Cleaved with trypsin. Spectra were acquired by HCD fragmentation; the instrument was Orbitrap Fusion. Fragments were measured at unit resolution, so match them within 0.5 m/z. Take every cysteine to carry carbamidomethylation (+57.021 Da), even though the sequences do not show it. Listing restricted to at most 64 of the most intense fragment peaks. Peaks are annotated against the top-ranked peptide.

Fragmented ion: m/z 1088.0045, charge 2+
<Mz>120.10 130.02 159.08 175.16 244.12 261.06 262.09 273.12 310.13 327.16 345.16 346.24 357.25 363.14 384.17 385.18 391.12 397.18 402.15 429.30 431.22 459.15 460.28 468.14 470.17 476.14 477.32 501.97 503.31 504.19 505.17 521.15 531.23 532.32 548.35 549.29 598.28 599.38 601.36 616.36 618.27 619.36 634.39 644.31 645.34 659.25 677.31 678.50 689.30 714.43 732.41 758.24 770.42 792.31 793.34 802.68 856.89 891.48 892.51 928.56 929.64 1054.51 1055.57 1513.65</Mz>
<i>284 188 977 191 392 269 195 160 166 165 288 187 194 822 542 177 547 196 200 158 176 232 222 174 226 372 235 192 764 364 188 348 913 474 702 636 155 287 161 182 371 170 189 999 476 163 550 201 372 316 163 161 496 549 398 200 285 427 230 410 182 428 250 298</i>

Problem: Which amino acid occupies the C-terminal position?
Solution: That is arginine (R).

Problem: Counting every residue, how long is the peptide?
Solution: 20 residues long.

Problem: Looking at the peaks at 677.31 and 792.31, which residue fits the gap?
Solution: The step is 115.00; aspartate (D) has residue mass 115.03 and matches it.

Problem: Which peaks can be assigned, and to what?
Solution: 175.16: y1, 363.14: y3, 548.35: y5, 677.31: y6, 792.31: y7, 891.48: y8, 1054.51: y9, 1513.65: y14, 345.16: b3, 402.15: b4, 244.12: y2-H2O, 659.25: y6-H2O, 327.16: b3-H2O, 384.17: b4-H2O, 531.23: b5-H2O, 644.31: b6-H2O, 634.39: a6, 120.10: imm F, 385.18: b4-H2O M+1, 645.34: b6-H2O M+1, 892.51: y8 M+1, 1055.57: y9 M+1

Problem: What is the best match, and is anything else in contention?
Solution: GTWGFISATAEYVDEGQTSR
Match confidence: 0.99

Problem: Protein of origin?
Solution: TonB-dependent receptor (HKX05_19900, A0A7Y7QYJ5, Sphingomonas sanguinis), residues 237 to 256.

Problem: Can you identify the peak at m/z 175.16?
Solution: m/z 175.16, ion y1, the last residue (R), charge 1+.

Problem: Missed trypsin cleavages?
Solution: No site was missed.